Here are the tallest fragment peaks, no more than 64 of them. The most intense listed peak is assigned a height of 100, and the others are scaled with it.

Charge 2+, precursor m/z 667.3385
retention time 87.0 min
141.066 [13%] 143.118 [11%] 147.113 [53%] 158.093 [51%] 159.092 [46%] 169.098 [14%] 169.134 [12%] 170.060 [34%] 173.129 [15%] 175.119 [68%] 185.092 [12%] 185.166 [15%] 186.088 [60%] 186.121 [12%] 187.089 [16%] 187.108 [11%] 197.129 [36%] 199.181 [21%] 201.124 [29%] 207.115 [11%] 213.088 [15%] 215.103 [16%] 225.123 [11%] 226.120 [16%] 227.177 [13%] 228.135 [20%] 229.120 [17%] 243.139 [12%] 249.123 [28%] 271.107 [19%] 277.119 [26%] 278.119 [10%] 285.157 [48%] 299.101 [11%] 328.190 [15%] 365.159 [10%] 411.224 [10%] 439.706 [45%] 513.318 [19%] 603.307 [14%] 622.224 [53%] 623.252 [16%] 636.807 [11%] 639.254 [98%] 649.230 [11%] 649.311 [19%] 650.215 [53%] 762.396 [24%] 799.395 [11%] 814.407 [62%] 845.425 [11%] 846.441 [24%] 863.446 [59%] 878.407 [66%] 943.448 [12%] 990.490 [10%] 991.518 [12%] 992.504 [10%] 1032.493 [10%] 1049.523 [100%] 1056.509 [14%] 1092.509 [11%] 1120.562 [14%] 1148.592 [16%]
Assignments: 175.119 is y1, 649.311 is y5, 762.396 is y6, 863.446 is y7, 1049.523 is y8, 1148.592 is y9, 186.088 is b2, 285.157 is b3, 845.425 is y7-H2O, 1032.493 is y8-NH3, 158.093 is a2, 159.092 is imm. W
Best candidate: NAVWTLSNLC[Carbamidomethyl]R, confident
PTMs: carbamidomethylation on C10
Formula: C57H92N18O17S
Monoisotopic mass: 1332.6609 Da
Bond coverage: 6 of 10
Protein: Importin subunit alpha (101739355, A0A8R2HPH5)
Location: 216-226

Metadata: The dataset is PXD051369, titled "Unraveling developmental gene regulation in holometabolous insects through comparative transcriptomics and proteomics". The sample comes from Bombyx mori. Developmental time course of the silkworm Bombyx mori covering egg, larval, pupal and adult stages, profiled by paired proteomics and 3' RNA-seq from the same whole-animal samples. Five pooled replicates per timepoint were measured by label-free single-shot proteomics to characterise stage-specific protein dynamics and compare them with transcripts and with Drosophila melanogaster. The sample was digested using trypsin. MS instrument: Orbitrap Exploris 480 | fragmentation: HCD.